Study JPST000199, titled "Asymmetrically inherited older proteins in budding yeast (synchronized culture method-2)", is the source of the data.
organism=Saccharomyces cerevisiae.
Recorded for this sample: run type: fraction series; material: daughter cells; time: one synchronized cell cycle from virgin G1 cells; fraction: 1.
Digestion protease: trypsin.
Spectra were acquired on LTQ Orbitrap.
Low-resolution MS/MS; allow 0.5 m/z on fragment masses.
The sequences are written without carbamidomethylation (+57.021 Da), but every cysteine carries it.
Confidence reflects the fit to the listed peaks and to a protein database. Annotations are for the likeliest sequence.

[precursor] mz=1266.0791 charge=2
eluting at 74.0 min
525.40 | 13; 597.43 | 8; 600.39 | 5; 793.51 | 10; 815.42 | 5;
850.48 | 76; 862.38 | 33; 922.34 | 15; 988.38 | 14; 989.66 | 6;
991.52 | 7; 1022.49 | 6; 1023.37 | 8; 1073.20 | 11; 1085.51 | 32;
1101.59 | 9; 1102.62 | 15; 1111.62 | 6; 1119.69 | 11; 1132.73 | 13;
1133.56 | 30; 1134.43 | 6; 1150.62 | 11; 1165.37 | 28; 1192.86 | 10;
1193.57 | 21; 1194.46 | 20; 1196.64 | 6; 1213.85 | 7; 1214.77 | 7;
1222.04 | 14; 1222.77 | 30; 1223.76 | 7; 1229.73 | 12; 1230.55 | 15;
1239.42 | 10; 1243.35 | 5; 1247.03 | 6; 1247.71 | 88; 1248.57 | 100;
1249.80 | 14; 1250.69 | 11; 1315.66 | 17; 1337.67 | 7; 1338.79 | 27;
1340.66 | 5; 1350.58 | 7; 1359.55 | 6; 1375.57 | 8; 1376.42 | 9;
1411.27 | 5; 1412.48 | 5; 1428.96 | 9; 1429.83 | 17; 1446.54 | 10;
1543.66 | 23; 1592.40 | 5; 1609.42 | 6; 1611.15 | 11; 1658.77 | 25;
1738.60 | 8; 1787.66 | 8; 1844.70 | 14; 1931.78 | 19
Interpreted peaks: y6 (793.51), y7 (922.34), y8 (1085.51), y10 (1315.66), y11 (1429.83), y12 (1543.66), y13 (1658.77), y14 (1787.66), y15 (1844.70), y16 (1931.78), y17++ (1023.37), y18++ (1073.20), b6 (600.39), b10 (988.38), b11 (1102.62), b14 (1446.54), b15 (1609.42), b16 (1738.60), y9-H2O (1196.64)
Proposed peptides:
#1 IASDVNSGEDNNTEYEQELLYK - 99%
Modified residues: none
Chemical formula: C107H163N27O44
Calculated mass: 2530.1347 Da
Error: +3.5 ppm
Share of listed intensity explained: 26%
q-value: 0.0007
Organism: Saccharomyces cerevisiae
Observed mass: 2530.144 Da
Order not shown by the fragments: I1-D4, T13-E14, Q17-K22